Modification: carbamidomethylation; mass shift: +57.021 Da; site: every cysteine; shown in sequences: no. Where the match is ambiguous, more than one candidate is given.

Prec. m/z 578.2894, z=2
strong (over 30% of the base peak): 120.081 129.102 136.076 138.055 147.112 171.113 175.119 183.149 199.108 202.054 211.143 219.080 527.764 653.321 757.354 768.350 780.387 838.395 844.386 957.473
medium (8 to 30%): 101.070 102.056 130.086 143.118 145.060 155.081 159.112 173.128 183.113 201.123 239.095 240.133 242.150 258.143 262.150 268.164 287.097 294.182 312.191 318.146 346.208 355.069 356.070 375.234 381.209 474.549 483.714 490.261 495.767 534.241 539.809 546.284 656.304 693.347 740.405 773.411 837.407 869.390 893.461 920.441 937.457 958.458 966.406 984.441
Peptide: TPLSTYM(ox)AQK
Posterior probability: 0.99
Mods: oxidation on M7
Calculated mass: 1154.5642 Da
Precursor mass error: +0.1 ppm
Bonds covered: 7 of 9
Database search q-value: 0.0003
Neutral mass: 1154.564 Da
Peaks accounted for: y1 +K 147.112, y3 +AQ 346.208, y5 +YM(ox) 656.304, y6 +T 757.354, y7 +S 844.386, y8 +L 957.473, y9++ +P 527.764, b2 +TP 199.108, b3 +L 312.191, y1-H2O 129.102, y1-NH3 130.086, y2-NH3 258.143, y7-CH4SO 780.387, y9-CH4SO++ 495.767, b3-H2O 294.182, b4-H2O 381.209, a2 171.113, immonium Q 101.070, immonium Y 136.076

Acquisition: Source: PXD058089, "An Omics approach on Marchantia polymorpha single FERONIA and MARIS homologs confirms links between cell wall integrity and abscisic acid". The sample comes from Marchantia polymorpha. The enzyme used for digestion was trypsin. Acquired on Q Exactive Plus with HCD.